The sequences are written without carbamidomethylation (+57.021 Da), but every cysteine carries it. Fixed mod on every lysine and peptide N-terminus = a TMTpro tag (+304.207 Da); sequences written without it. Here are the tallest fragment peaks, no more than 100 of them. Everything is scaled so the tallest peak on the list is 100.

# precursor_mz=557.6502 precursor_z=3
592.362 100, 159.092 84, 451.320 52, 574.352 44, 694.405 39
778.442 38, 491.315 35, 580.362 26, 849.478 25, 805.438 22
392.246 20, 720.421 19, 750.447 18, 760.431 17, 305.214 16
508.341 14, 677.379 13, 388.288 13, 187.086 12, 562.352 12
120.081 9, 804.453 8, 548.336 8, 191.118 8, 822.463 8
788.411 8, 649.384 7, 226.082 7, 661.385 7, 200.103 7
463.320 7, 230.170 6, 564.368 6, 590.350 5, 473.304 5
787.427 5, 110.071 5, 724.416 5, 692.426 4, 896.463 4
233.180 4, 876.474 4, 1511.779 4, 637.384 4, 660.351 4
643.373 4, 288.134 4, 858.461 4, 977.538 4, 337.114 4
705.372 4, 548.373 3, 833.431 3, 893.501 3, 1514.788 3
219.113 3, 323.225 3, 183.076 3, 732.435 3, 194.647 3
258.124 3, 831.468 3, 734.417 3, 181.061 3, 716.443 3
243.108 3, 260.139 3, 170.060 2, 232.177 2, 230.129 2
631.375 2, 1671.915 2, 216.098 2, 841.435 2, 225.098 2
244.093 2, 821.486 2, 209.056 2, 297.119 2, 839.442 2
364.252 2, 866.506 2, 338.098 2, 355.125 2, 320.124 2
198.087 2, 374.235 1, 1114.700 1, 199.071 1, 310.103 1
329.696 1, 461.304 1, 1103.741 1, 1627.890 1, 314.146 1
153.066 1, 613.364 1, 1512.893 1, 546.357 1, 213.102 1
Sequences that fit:
* SVTWAQNEK	99%
Mods: only the fixed ones; Elemental formula: C62[13C]14H121N15[15N]4O22; Calculated mass: 1669.9285 Da; Share of listed intensity explained: 72%; Cleavages seen: 8 of 8; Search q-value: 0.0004; Protein: Metabotropic glutamate receptor 5 (Grm5, P31424); Location: 913-921; Precursor neutral mass: 1669.929 Da
Fragment annotation:
immonium W	159.09
internal AQ	200.10
internal NE-CO	216.10
internal NE-H2O	226.08
internal WA-CO	230.13
internal QN	243.11
internal NE	244.09
internal WA	258.12
internal TW-CO	260.14
internal TW	288.13
cleaved tag	305.21
internal AQN	314.15
a1	364.25
b1	392.25
y1	451.32
a2	463.32
b2-H2O	473.30
b2	491.32
y2-H2O	562.35
a3	564.37
b3-H2O	574.35
y2	580.36
b3	592.36
y3-NH3	677.38
y3	694.41
a4	750.45
b4-H2O	760.43
b4	778.44
y4-H2O	804.45
y4-NH3	805.44
a5	821.49
y4	822.46
b5-H2O	831.47
b5	849.48
y5-NH3	876.47
y5	893.50
b6	977.54

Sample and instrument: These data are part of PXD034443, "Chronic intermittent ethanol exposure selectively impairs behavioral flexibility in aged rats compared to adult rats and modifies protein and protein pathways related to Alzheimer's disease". Sample origin: Rattus norvegicus. Digest: trypsin. Source instrument: Q Exactive HF.